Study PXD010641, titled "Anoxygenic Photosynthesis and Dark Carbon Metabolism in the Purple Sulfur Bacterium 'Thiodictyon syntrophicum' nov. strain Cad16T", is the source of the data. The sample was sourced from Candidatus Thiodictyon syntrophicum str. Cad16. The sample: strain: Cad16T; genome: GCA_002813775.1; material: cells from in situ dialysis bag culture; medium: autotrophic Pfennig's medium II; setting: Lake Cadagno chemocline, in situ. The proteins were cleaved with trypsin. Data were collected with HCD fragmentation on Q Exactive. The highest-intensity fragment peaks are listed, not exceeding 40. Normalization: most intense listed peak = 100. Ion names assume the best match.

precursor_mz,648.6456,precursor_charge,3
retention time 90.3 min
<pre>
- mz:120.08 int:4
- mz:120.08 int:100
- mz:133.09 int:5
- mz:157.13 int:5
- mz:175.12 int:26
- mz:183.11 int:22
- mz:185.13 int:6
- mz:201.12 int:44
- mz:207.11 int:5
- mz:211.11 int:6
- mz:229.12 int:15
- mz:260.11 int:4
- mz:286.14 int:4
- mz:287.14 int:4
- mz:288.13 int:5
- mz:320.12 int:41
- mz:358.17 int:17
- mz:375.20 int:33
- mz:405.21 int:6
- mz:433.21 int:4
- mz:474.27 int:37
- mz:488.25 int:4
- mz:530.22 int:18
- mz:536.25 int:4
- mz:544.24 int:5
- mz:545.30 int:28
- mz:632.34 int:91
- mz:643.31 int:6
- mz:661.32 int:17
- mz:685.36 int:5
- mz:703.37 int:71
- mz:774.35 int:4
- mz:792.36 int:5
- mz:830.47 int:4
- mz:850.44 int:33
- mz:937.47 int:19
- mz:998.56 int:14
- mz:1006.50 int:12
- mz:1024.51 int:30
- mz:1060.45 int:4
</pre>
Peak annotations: {"175.12": "y1", "375.20": "y3", "474.27": "y4", "545.30": "y5", "632.34": "y6", "703.37": "y7", "850.44": "y8", "937.47": "y9", "1024.51": "y10", "229.12": "b2", "433.21": "b4", "661.32": "b6", "792.36": "b7", "287.14": "y2-NH3", "685.36": "y7-H2O", "1006.50": "y10-H2O", "211.11": "b2-H2O", "358.17": "b3-H2O", "530.22": "b5-H2O", "643.31": "b6-H2O", "774.35": "b7-H2O", "201.12": "a2", "405.21": "a4", "260.11": "MQ internal", "286.14": "GDL internal", "320.12": "FGD internal", "120.08": "immonium F"}
First choice: EVFGDLMQSSFASAVAER (99%)
Monoisotopic mass: 1942.9095 Da
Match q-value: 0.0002
From protein: Trigger factor (tig, A0A2K8UC42)
Residues: 65-82
Protein's organism: Candidatus Thiodictyon
Precursor neutral mass: 1942.915 Da
Order not fixed by the main ion series: E1-V2, F3-G4, D5-L6, A16-E17